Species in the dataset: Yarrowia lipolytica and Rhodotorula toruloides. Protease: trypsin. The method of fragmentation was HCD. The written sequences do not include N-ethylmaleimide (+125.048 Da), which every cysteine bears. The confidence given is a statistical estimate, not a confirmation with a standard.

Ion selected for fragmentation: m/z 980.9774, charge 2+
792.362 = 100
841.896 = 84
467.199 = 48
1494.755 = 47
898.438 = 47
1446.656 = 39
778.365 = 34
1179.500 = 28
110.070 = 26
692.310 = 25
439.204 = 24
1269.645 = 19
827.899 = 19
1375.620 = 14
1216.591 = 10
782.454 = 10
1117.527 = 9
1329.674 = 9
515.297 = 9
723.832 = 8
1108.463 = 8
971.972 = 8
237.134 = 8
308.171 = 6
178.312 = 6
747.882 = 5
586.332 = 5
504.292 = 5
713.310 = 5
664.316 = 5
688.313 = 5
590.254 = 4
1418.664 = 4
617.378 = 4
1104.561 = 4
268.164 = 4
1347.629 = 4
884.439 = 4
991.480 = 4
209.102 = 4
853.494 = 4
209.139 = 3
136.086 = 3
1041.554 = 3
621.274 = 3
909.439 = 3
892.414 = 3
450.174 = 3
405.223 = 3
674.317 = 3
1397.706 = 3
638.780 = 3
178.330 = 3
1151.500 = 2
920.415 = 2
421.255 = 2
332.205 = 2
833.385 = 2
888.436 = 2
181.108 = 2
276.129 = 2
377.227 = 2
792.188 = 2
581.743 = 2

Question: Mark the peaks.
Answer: 515.297 -> y4 | 586.332 -> y5 +A | 782.454 -> y7 +PV | 853.494 -> y8 +A | 1041.554 -> y10 +GM | 1269.645 -> y12 +PM | 1397.706 -> y14 +GA | 1494.755 -> y15 +P | 747.882 -> y15²⁺ | 888.436 -> y18²⁺ +SGH | 467.199 -> b5 | 621.274 -> b7 +PG | 692.310 -> b8 +A | 1108.463 -> b12 | 1179.500 -> b13 +A | 590.254 -> b13²⁺ | 638.780 -> b14²⁺ +P | 1375.620 -> b15 +V | 688.313 -> b15²⁺ | 1446.656 -> b16 +A | 723.832 -> b16²⁺ | 792.362 -> b17²⁺ +H | 841.896 -> b18²⁺ +V | 898.438 -> b19²⁺ +L | 450.174 -> b5-NH3 | 581.743 -> b13-NH3²⁺ | 833.385 -> b18-NH3²⁺ | 439.204 -> a5 | 664.316 -> a8 | 1151.500 -> a13 | 1347.629 -> a15 | 1418.664 -> a16 | 971.972 -> precursor-H2O²⁺ | 181.108 -> int AH-CO | 209.102 -> int AH | 209.139 -> int HV-CO | 237.134 -> int HV | 268.164 -> int APV | 308.171 -> int VAH | 405.223 -> int PVAH | 421.255 -> int AHVL | 504.292 -> int PVAHV | 617.378 -> int PVAHVL | 110.070 -> immonium H

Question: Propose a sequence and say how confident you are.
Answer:
- ANSGHPGAPMGMAPVAHVLF (0.99)

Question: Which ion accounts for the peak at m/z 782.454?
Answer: The ion at m/z 782.454 is y7, corresponding to the last 7 residues (PVAHVLF), charge 1+.

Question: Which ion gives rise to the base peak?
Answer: The annotation at m/z 792.362 is b17²⁺, which stands for the first 17 residues (ANSGHPGAPMGMAPVAH), charge 2+.

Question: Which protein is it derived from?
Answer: Transketolase (AAT19DRAFT_15631, A0A2T0A7S1, Rhodotorula toruloides), residues 27 to 46 (shared; other genes: 2).

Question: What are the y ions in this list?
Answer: y4, y5, y7, y8, y10, y12, y14, y15 and y18.